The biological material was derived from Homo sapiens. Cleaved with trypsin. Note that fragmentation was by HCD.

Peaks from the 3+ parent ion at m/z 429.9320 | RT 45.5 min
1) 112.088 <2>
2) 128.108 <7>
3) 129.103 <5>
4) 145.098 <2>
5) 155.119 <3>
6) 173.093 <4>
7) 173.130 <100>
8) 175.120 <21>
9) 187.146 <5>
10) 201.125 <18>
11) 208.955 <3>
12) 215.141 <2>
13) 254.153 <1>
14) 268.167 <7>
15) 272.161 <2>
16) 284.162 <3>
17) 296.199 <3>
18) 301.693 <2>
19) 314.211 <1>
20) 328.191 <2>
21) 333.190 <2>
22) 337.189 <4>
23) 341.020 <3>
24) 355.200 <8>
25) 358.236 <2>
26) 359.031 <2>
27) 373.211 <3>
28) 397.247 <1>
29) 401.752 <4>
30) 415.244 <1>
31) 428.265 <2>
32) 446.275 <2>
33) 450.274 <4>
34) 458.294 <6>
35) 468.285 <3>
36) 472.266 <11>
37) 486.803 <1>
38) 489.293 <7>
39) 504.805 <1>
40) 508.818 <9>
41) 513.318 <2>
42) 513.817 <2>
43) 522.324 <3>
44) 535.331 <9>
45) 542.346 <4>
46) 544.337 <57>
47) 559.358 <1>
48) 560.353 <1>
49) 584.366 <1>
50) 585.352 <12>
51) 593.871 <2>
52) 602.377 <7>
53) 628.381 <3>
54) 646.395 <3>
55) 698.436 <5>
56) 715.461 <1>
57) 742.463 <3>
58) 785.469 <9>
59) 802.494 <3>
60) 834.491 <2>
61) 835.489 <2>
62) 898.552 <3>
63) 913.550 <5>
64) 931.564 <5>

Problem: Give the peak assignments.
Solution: 175.120 (y1 +R), 489.293 (y4 +GTR), 602.377 (y5 +L), 301.693 (y5(2+)), 715.461 (y6 +I), 358.236 (y6(2+)), 802.494 (y7 +S), 401.752 (y7(2+)), 458.294 (y8(2+) +L), 508.818 (y9(2+) +T), 544.337 (y10(2+) +A), 593.871 (y11(2+) +V), 201.125 (b2 +TV), 272.161 (b3 +A), 373.211 (b4 +T), 415.244 (y3-NH3), 472.266 (y4-NH3), 584.366 (y5-H2O), 585.352 (y5-NH3), 698.436 (y6-NH3), 785.469 (y7-NH3), 898.552 (y8-NH3), 535.331 (y10-H2O(2+)), 254.153 (b3-H2O), 355.200 (b4-H2O), 468.285 (b5-H2O), 173.130 (a2), 145.098 (internal AT-CO), 173.093 (internal AT), 187.146 (internal TL-CO), 215.141 (internal TL), 296.199 (internal LSI-H2O), 314.211 (internal LSI), 428.265 (internal LGTR), 112.088 (imm. R-NH3)

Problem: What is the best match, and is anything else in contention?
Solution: TVATLSILGTRR
Conf.: confident
Lower-ranked matches: none in contention

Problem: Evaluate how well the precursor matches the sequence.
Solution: Error in ppm: +5.5 (calculated m/z 429.9296).

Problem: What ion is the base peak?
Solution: Assignment for m/z 173.130: a2, i.e. the first 2 residues (TV), charge 1+, minus CO.

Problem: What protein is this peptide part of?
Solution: Protein unc-45 homolog A (UNC45A, Q9H3U1), residues 230 to 241.